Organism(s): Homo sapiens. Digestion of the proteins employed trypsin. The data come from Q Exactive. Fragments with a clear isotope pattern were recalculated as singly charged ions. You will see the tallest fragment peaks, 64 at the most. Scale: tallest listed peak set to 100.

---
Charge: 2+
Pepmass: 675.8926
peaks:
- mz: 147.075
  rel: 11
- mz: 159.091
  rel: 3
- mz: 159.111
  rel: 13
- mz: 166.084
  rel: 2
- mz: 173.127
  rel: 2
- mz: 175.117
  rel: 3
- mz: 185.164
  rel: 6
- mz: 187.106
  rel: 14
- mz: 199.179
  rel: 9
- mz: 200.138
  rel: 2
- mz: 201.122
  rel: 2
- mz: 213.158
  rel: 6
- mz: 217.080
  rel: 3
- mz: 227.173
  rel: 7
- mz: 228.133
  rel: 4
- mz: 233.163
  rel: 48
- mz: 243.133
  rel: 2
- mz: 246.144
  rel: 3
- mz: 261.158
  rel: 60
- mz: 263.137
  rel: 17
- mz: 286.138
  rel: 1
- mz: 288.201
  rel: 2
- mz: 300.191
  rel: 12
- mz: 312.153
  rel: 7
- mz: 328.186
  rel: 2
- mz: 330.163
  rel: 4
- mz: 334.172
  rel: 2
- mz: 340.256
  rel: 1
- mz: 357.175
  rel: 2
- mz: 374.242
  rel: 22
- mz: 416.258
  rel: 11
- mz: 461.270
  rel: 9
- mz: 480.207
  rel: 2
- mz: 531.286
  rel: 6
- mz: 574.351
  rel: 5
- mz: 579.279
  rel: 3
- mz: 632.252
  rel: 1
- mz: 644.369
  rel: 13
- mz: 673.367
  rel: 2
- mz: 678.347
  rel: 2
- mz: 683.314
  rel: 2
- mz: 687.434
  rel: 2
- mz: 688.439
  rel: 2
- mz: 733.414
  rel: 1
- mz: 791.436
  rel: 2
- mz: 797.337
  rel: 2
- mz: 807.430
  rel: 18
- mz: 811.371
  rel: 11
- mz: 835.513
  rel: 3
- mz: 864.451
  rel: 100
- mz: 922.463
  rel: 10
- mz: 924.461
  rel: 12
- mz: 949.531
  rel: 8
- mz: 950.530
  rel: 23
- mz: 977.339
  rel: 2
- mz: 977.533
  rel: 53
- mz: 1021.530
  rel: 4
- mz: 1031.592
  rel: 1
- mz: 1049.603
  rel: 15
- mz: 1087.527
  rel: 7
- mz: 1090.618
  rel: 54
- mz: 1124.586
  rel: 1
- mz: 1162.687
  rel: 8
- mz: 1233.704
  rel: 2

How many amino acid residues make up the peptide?
Its length is 11 residues.

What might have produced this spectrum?
FILLGYLDQLR
Match probability: 99%
Other contenders: nothing close

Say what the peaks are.
y1: 175.12
IL-CO internal: 199.18
IL internal: 227.17
a2: 233.16
b2: 261.16
y2: 288.20
LGY internal: 334.17
ILL internal: 340.26
LDQ internal: 357.18
b3: 374.24
y3: 416.26
y4: 531.29
y5: 644.37
y6: 807.43
y7: 864.45
y8: 977.53
y9: 1090.62

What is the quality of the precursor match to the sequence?
The mass error is -0.1 ppm, as the calculated m/z is 675.8926.

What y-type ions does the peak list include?
y1, y2, y3, y4, y5, y6, y7, y8 and y9.

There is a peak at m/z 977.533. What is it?
m/z 977.533, ion y8, the last 8 residues (LGYLDQLR), charge 1+.